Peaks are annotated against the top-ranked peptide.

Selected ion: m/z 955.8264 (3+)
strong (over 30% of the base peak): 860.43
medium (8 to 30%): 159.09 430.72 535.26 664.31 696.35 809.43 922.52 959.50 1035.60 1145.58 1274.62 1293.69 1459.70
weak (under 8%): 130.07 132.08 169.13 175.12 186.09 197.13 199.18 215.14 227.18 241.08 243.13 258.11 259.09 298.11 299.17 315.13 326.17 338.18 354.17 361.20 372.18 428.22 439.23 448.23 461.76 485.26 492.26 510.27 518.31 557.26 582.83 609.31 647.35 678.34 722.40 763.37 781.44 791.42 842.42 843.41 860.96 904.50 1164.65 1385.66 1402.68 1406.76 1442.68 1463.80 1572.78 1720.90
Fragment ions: 159.09 imm(W) | 169.13 VP-28 internal | 175.12 y1 | 186.09 GQ internal | 197.13 VP internal | 199.18 LI-28 internal | 215.14 LE-28 internal | 227.18 LI internal | 241.08 EE-18 internal | 243.13 LE internal | 258.11 QE internal | 259.09 EE internal | 299.17 LGQ internal | 315.13 GQE internal | 326.17 PVE internal | 338.18 b3 | 354.17 LEE-18 internal | 361.20 y2 | 372.18 LEE internal | 428.22 ELGQ internal | 430.72 y7(2+) | 439.23 b4 | 448.23 y3 | 461.76 b8(2+) | 485.26 ILEE internal | 492.26 b5-18 | 510.27 b5 | 518.31 b9(2+) | 535.26 y4 | 582.83 b10(2+) | 664.31 y5 | 678.34 b6-18 | 696.35 b6 | 763.37 y6 | 781.44 a7 | 791.42 b7-18 | 809.43 b7 | 842.42 y7-18 | 843.41 y7-17 | 860.43 y7 | 904.50 b8-18 | 922.52 b8 | 959.50 y8 | 1035.60 b9 | 1145.58 y9 | 1164.65 b10 | 1274.62 y10 | 1293.69 b11 | 1385.66 y11-17 | 1402.68 y11 | 1406.76 b12 | 1442.68 y12-17 | 1459.70 y12 | 1463.80 b13 | 1572.78 y13 | 1720.90 b15
Sequence: SIHTAWLILEELGQEWVPVESSWR
Confidence in the match: secure, 99%
Mods: none
Molecular formula: C133H197N33O38
Mass error: +2.7 ppm
Share of listed intensity explained: 96%
Bonds covered: 21 of 23
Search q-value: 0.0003
From protein: Bisphosphoglycerate mutase (BPGM, P07738)
Position in protein: 63-86
Observed mass: 2864.457 Da

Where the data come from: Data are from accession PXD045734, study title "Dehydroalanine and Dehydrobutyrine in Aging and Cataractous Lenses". Biological source: Homo sapiens. Lens regions homogenized and split into water-soluble, urea-soluble and urea-insoluble fractions; reduced, alkylated, trypsin-digested, STAGE-tip cleaned; nanoLC C18 90-min gradient, Q Exactive Plus, data-dependent HCD MS/MS. Sample conditions: material: lens fiber cells; extract: urea-insoluble fraction; lens region: outer nucleus. Digestion was done with trypsin. Method used for fragmentation: HCD.